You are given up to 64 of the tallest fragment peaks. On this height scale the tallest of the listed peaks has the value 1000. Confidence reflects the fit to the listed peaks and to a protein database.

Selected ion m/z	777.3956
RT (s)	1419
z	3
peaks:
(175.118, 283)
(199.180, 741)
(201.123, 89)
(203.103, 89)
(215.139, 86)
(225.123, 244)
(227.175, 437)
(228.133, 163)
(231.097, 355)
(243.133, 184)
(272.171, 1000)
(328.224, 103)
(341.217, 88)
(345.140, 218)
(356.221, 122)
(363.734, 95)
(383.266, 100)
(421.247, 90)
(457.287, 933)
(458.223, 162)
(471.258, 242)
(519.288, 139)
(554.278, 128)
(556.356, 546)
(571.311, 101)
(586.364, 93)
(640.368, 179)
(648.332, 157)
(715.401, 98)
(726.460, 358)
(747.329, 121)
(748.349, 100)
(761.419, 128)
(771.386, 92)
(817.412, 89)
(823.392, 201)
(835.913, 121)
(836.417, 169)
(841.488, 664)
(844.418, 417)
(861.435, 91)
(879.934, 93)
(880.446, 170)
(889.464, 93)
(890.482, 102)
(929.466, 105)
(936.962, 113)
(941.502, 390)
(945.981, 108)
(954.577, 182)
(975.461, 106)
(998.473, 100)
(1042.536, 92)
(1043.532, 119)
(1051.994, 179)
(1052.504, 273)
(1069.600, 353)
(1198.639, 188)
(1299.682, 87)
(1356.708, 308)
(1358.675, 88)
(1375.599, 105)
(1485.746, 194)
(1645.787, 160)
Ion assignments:
1052.504 → y18(2+)
227.175 → b2 +IL
328.224 → b3 +T
554.278 → b5-18
199.180 → a2
771.386 → p-18(3+)
Possible peptides:
1. ILTEN(deam)LC(cam)EGTEDLDKVKPRV | outside chance, 35%
2. ILTENLC(cam)EGTEDLDKVKPRV as its M+1 isotope | outside chance, 20%

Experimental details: The sample originates from Homo sapiens. Experimental condition: run type: fraction series; strain: Jurkat; material: cell lysate; extract: ubiquitinated peptides (COFRADIC enrichment); method: Q Exactive. Fragmentation was done with HCD.